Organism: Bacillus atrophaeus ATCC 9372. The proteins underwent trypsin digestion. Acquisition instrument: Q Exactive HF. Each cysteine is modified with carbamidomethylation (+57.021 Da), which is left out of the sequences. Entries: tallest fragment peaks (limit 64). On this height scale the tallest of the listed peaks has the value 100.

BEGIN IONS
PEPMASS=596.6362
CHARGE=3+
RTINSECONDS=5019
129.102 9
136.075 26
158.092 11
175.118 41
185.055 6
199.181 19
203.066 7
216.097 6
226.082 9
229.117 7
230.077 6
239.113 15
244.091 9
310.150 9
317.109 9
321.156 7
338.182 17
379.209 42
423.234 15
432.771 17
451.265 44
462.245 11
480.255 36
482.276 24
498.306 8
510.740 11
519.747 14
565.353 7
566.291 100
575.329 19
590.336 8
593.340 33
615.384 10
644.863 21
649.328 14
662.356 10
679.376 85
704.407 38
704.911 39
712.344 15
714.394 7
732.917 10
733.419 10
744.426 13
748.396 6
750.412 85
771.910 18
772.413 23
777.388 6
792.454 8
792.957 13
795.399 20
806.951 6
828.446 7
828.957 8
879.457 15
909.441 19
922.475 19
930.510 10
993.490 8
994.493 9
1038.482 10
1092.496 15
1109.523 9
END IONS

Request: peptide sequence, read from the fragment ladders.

Neutral precursor mass: 1786.887 Da, from m/z 596.6362 at charge 3+.

The y series is read from the C-terminus and starts from water plus a proton (19.018):
y1 175.118: +156.100 = R
y2 338.182: +163.064 = Y
y3 451.265: +113.083 = L/I
y4 566.291: +115.026 = D
y5 679.376: +113.085 = L/I
y6 750.412: +71.036 = A
y7 879.457: +129.045 = E
y8 993.490: +114.033 = N
Difference between MH+ and the last y ion: 794.40 = a stretch that the mass alone does not identify

b series, reading in from the N-terminus, initial value a proton (1.007):
b2 239.113: +238.106 = a gap, perhaps H + T
b3 310.150: +71.037 = A
b4 423.234: +113.084 = L/I
b5 480.255: +57.021 = G
b6 593.340: +113.085 = L/I
b8 795.399: +202.059 = a gap, perhaps A + M, or D + S
b9 909.441: +114.042 = N
b10 1038.482: +129.041 = E
b11 1109.523: +71.041 = A

Partial sequence: [gap 238.106]ALGL[gap 202.059]NEALDLYR. Leu and Ile weigh the same, so both are written L.

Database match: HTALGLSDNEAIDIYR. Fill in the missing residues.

The gap of 238.106 is HT, calculated 238.107.
The gap of 202.059 is SD, calculated 202.059.
Total: 1786.885 Da calculated, 1786.887 Da from the precursor.

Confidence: 0.99
Marked peaks:
imm(Y) 136.075
y1-17 158.092
y1 175.118
internal SD-18 185.055
internal SD 203.066
internal NE-28 216.097
internal NE-18 226.082
internal ID 229.117
internal DN 230.077
b2 239.113
internal NE 244.091
b3 310.150
internal SDN 317.109
y2-17 321.156
y2 338.182
b4 423.234
y3 451.265
b5-18 462.245
b5 480.255
b10-18^2 510.740
b10^2 519.747
y4 566.291
b6-18 575.329
b6 593.340
b7-18 662.356
y5 679.376
y6 750.412
b8-18 777.388
b8 795.399
y7 879.457
b9 909.441
y8 993.490
y8+i 994.493
b10 1038.482
b11-17 1092.496
b11 1109.523
Looks chimeric with: LIDRPIRPLFADGFR [z=3] - y3 379.209, b4 498.306, y6 712.344, y8 922.475